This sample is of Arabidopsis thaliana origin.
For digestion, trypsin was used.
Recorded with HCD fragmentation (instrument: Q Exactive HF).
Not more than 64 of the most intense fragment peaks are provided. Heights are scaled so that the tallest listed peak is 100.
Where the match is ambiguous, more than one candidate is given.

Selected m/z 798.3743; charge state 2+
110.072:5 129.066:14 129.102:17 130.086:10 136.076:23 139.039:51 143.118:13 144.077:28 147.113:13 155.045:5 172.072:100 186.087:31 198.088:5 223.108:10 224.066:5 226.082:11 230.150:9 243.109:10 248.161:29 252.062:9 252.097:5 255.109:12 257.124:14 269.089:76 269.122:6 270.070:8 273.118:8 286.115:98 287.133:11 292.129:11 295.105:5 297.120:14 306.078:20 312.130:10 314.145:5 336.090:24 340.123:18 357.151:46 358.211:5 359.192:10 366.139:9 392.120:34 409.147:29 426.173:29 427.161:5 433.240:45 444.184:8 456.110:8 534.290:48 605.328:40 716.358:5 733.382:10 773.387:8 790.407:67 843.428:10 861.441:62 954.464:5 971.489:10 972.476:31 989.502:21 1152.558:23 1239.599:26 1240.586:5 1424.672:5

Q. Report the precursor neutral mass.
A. Using (m/z − 1.00728) × 2, the mass is 1594.734 Da.

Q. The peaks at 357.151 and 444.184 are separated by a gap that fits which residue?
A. The interval measures 87.033 and matches serine (S), residue mass 87.032.

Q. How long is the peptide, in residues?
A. The peptide has 15 residues.

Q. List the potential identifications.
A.
1. [+43.0058]-QNASYQAGQATGQTK - 0.90

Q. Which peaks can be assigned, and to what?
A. int AG = 129.066, y1-H2O = 129.102, y1-NH3 = 130.086, Y immonium = 136.076, a1 = 144.077, y1 = 147.113, b1 = 172.072, int NA = 186.087, y2-H2O = 230.150, y2 = 248.161, int NAS-H2O = 255.109, int QAG = 257.124, b2-NH3 = 269.089, int TGQ-H2O = 269.122, int NAS = 273.118, b2 = 286.115, int TGQ = 287.133, int YQ = 292.129, b3-NH3 = 340.123, b3 = 357.151, y3-H2O = 358.211, y3-NH3 = 359.192, b4-H2O = 426.173, b4-NH3 = 427.161, y4 = 433.240, b4 = 444.184, y5 = 534.290, y6 = 605.328, y7-NH3 = 716.358, y7 = 733.382, y8-NH3 = 773.387, y8 = 790.407, y9-H2O = 843.428, y9 = 861.441, y10-H2O = 971.489, y10-NH3 = 972.476, y10 = 989.502, y11 = 1152.558, y12 = 1239.599, y14 = 1424.672